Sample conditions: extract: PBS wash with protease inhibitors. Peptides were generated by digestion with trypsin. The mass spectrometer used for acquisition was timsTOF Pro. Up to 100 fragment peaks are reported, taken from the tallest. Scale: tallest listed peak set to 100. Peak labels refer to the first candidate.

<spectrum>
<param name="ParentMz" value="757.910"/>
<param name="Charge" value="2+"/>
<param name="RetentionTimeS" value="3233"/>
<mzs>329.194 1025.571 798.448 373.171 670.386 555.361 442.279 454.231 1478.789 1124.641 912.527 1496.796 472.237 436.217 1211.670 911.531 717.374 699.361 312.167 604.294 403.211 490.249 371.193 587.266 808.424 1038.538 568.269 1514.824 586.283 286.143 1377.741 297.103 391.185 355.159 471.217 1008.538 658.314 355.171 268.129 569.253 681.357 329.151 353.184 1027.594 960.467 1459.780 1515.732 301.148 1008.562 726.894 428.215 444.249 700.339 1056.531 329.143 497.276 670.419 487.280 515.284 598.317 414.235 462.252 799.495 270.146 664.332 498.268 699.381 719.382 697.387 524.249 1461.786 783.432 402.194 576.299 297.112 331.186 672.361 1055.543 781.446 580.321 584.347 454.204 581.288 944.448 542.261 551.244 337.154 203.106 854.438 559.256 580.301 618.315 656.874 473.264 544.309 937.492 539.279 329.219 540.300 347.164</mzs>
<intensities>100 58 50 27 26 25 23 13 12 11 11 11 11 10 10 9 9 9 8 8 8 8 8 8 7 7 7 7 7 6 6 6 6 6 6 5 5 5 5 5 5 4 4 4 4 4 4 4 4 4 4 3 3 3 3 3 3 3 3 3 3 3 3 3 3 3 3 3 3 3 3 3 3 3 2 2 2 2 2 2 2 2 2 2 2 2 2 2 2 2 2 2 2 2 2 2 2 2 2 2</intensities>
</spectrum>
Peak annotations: 329.194 is y3, 442.279 is y4, 555.361 is y5, 670.386 is y6, 798.448 is y7, 911.531 is y8, 1025.571 is y9, 1124.641 is y10, 1211.670 is y11, 656.874 is y12 2+, 203.106 is b2, 391.185 is b4, 490.249 is b5, 604.294 is b6, 717.374 is b7, 960.467 is b9, 312.167 is y3-NH3, 1008.538 is y9-NH3, 286.143 is b3-H2O, 373.171 is b4-H2O, 472.237 is b5-H2O, 586.283 is b6-H2O, 587.266 is b6-NH3, 699.361 is b7-H2O, 700.339 is b7-NH3, 1055.543 is b10-H2O, 1056.531 is b10-NH3, 576.299 is a6, 1514.824 is precursor, 414.235 is internal-SVNI, 471.217 is internal-NIQD
Putative peptide: TTTSVNIQDLLPGR
How sure: confident
Theoretical neutral mass: 1513.8100 Da
Backbone bonds with an ion: 10 of 13
Precursor neutral mass: 1513.805 Da